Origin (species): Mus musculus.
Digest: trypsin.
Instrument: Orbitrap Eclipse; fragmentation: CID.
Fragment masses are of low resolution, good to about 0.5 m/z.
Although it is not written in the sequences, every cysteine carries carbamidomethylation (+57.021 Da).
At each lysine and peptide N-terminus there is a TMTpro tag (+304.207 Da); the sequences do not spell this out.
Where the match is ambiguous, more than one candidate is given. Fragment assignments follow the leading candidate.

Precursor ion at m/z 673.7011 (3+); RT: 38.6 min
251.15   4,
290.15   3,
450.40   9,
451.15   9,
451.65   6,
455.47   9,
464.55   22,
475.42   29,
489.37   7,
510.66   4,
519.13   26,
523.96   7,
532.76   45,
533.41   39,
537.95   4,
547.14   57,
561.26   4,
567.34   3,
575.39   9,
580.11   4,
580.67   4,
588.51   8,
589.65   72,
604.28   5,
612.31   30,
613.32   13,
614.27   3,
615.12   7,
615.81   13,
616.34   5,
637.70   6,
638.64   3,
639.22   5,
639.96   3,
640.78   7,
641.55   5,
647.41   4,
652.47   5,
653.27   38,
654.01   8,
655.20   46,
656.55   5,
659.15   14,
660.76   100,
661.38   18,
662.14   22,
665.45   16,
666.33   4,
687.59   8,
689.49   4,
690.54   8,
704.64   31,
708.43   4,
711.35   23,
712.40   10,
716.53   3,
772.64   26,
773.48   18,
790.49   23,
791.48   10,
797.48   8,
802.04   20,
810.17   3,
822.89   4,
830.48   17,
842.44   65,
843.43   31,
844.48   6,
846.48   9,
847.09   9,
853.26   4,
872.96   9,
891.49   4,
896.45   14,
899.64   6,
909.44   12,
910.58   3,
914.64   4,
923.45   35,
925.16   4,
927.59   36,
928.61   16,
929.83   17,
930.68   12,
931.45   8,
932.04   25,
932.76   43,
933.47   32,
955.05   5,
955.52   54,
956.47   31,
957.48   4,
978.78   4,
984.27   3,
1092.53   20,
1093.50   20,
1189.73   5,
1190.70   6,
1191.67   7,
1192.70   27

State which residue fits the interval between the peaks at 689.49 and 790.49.
A gap of 101.00 fits threonine (T), residue mass 101.05.

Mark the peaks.
612.31 y5
711.35 y6 +V
842.44 y7 +M
955.52 y8 +L
1092.53 y9 +H
547.14 y9++
716.53 y12++ +TTH
489.37 b2 +AL
588.51 b3 +V
689.49 b4 +T
790.49 b5 +T
927.59 b6 +H
464.55 b6++
532.76 b7++ +H
589.65 b8++ +L
655.20 b9++ +M
704.64 b10++ +V
923.45 b14++
613.32 y5 isotope
712.40 y6 isotope
791.48 b5 isotope
843.43 y7 isotope
928.61 b6 isotope
956.47 y8 isotope

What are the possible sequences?
ALVTTHHLMVHGNER (near certain)

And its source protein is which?
Clathrin coat assembly protein AP180 (Snap91, Q61548), residues 78 to 92.

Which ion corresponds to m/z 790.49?
What appears at m/z 790.49 is b5, namely the first 5 residues (ALVTT), charge 1+.